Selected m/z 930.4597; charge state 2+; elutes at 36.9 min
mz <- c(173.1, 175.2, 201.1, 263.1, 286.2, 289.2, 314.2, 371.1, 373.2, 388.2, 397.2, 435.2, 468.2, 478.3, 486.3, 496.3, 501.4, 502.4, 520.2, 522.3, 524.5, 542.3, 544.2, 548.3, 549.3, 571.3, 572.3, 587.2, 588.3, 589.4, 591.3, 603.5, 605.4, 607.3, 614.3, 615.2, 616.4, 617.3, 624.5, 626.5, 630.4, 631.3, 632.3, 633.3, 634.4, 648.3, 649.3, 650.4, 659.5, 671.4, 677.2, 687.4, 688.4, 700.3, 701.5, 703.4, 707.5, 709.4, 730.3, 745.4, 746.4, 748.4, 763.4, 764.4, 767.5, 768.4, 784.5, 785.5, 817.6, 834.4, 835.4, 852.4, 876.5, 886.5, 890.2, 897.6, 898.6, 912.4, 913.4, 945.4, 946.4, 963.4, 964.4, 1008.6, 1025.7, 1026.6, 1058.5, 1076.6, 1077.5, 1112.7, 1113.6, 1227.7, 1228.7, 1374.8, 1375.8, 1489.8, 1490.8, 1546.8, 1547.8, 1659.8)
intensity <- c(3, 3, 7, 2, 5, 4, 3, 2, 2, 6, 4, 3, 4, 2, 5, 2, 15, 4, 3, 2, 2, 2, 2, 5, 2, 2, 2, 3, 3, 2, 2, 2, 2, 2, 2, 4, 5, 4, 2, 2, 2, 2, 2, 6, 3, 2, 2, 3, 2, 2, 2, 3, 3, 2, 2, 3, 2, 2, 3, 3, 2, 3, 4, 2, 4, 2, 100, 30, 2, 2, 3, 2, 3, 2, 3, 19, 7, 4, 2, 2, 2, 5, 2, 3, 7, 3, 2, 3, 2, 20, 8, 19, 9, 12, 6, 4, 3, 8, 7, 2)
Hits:
1. AELGDFDSQIPADIVNR	firm
Mods: none | Bond coverage: 15 of 16 | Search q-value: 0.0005 | Neutral mass: 1858.905 Da | Order not fixed by the main ion series: A1-E2
Interpreted peaks: a2 = 173.1, y1 = 175.2, b2 = 201.1, a3 = 286.2, y2 = 289.2, b3 = 314.2, y3 = 388.2, b5-H2O = 468.2, b5 = 486.3, y4 = 501.4, y4 isotope = 502.4, a6 = 605.4, b6-H2O = 615.2, y5 = 616.4, b6 = 633.3, b6 isotope = 634.4, y6 = 687.4, b7-H2O = 730.3, y13 2+ = 745.4, b7 = 748.4, y7-NH3 = 767.5, y7-NH3 isotope = 768.4, y7 = 784.5, y7 isotope = 785.5, b8 = 835.4, y8 = 897.6, y8 isotope = 898.6, b9-H2O = 945.4, b9 = 963.4, b9 isotope = 964.4, y9-NH3 = 1008.6, y9 = 1025.7, y9 isotope = 1026.6, b10-H2O = 1058.5, b10 = 1076.6, b10 isotope = 1077.5, y10 = 1112.7, y10 isotope = 1113.6, y11 = 1227.7, y11 isotope = 1228.7, y12 = 1374.8, y12 isotope = 1375.8, y13 = 1489.8, y13 isotope = 1490.8, y14 = 1546.8, y14 isotope = 1547.8, y15 = 1659.8

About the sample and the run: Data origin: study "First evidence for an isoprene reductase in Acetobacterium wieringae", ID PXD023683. Experimental condition: organism: enrichment culture (Acetobacterium wieringae and Comamonas sp.); material: cells; medium: H2/bicarbonate minimal medium; treatment: isoprene; time: 10 days. The peptides come from proteins digested with trypsin. These are HCD spectra acquired on Orbitrap Fusion Lumos. Fragment tolerance: 0.5 m/z.